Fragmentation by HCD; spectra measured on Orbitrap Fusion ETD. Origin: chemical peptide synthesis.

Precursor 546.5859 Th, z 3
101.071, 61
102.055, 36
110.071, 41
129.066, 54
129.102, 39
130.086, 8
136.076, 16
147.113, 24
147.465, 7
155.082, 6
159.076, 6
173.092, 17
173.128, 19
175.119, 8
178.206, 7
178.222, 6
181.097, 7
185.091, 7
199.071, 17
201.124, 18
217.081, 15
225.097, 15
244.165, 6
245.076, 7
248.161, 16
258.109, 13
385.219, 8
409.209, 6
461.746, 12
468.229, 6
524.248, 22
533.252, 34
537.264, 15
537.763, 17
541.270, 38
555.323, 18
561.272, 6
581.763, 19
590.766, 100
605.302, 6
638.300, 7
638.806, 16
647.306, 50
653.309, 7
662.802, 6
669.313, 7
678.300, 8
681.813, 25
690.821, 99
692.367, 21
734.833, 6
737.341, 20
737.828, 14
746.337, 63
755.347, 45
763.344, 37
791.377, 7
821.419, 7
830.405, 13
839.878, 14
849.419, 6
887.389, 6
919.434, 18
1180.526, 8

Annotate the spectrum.
147.113 = y1 +K | 248.161 = y2 +T | 385.219 = y3 +H | 555.323 = y5 +GL | 821.419 = y7 +EH | 533.252 = y9^2 +ED | 1180.526 = y10 +D | 590.766 = y10^2 | 647.306 = y11^2 +L | 217.081 = b2 +ES | 129.102 = y1-H2O | 130.086 = y1-NH3 | 919.434 = y8-NH3 | 524.248 = y9-H2O^2 | 581.763 = y10-H2O^2 | 638.300 = y11-H2O^2 | 199.071 = b2-H2O | 102.055 = a1 | 245.076 = int DE | 101.071 = imm(Q) | 110.071 = imm(H)

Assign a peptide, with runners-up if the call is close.
1. ESQLDEDEHGLHTK (99%)

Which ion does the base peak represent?
You are looking at y10^2 at m/z 590.766, which corresponds to the last 10 residues (DEDEHGLHTK), charge 2+.

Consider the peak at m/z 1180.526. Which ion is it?
The ion y10 accounts for m/z 1180.526: the last 10 residues (DEDEHGLHTK), charge 1+.

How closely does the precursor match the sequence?
The calculated value is m/z 546.5849, and the resulting error is +1.8 ppm.

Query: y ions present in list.
y1, y2, y3, y5, y7, y9, y10 and y11.